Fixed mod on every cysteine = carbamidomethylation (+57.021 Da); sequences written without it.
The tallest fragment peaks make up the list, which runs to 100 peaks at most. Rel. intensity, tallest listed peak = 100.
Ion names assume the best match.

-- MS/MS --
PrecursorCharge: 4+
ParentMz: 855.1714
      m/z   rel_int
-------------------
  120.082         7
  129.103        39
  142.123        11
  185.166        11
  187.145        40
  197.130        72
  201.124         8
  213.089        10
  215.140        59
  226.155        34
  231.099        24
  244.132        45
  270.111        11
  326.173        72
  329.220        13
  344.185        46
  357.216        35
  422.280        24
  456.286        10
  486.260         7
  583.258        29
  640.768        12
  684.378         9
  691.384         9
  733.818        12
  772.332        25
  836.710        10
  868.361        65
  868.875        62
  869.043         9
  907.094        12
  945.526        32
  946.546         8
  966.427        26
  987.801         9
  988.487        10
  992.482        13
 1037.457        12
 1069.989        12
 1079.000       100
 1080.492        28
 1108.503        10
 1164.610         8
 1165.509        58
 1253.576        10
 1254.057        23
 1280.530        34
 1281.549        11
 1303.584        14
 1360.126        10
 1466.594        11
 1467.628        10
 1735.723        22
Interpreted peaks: imm(F) 120.08 | y1-18 129.10 | a2 187.15 | b2-18 197.13 | internal-IS 201.12 | internal-DP 213.09 | b2 215.14 | internal-PK 226.16 | internal-TE 231.10 | internal-SGV 244.13 | internal-PGD 270.11 | b3-18 326.17 | b3 344.19 | internal-ISGV 357.22 | internal-PKPV 422.28 | y11(2+) 583.26 | y12(2+) 640.77 | y13(2+) 733.82 | y6 772.33 | y16(2+) 868.36 | y18(2+) 966.43 | y28(3+) 987.80 | y9 1037.46 | y20-18(2+) 1069.99 | y20(2+) 1079.00 | y10 1108.50 | y11 1165.51 | y23(2+) 1253.58 | y12 1280.53 | y13 1466.59 | y16 1735.72
Match: ITEISGVIVSFDPKPVPGDWN[+0.9840]GAGAHCNYSTK
Posterior probability: 0.90
PTMs: deamidation on N21; Formula: C152H229N39O49S; Calculated monoisotopic mass: 3416.6347 Da; Precursor mass error: +6.4 ppm; Intensity explained: 75%; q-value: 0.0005; Order not fixed by the main ion series: I1-T2, S5-V9, S10-D12, P13-K14, P15-V16, P17-D19, G24-H26, C27-K32

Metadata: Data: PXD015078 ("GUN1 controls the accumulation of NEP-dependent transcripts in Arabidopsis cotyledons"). The biological source of the sample is Arabidopsis thaliana. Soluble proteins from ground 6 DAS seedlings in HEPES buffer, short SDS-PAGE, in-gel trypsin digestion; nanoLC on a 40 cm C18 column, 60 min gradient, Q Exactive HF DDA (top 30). Experimental condition: strain: Col-0; genotype: wild type; material: seedlings (cotyledons); treatment: lincomycin; time: 6 days after sowing; extract: soluble protein fraction. Digestion was done with trypsin.